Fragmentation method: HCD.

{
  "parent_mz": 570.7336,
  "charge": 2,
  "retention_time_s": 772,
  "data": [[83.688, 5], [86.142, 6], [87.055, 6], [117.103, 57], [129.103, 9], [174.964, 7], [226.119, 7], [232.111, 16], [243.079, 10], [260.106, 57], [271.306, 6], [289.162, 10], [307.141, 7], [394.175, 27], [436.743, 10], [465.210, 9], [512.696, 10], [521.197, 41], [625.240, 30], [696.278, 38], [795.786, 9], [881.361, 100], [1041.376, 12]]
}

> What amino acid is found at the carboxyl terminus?
K, lysine.

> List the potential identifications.
VC(+57.02)GQAC(+57.02)ASC(+57.02)K [0.99]

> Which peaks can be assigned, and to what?
881.361  y8
260.106  b2
521.197  y9++
696.278  y6
625.240  y5
394.175  y3
232.111  a2
1041.376  y9
129.103  y1-H2O
465.210  y4
307.141  y2

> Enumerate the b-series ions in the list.
b2.

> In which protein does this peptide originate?
Laminin subunit alpha-5 (LAMA5, O15230), residues 803 to 812.

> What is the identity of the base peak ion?
At m/z 881.361: y8, corresponding to the last 8 residues (GQACASCK), charge 1+.